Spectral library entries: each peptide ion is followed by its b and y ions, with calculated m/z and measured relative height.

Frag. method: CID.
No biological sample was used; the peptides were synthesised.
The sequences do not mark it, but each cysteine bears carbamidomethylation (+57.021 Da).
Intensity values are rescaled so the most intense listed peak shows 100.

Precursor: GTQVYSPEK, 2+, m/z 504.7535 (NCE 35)
159.076	3	b(2)
287.135	27	b(3)
373.208	21	y(3)
386.203	48	b(4)
425.719	81	y(7)^2+
460.240	66	y(4)
476.243	2	y(8)^2+
549.267	39	b(5)
623.304	100	y(5)
636.299	11	b(6)
722.372	66	y(6)
850.430	15	y(7)
862.394	8	b(8)

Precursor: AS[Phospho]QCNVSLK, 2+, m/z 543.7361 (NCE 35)
239.043	5	b(2)
260.197	13	y(2)
347.229	100	y(3)
367.101	1	b(3)
424.718	15	y(7)^2+
446.297	20	y(4)
508.218	7	y(8)^2+
527.132	10	b(4)
560.340	20	y(5)
641.175	9	b(5)
720.371	36	y(6)
740.243	16	b(6)
827.275	5	b(7)
848.429	17	y(7)
940.359	20	b(8)

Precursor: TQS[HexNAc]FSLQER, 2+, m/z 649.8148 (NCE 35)
230.114	2	b(2)
304.162	21	y(2)
432.220	39	y(3)
520.225	12	b(3)
545.304	23	y(4)
632.336	100	y(5)
667.293	13	b(4)
754.325	3	b(5)
779.405	44	y(6)
867.409	1	b(6)
995.468	2	b(7)
1124.511	1	b(8)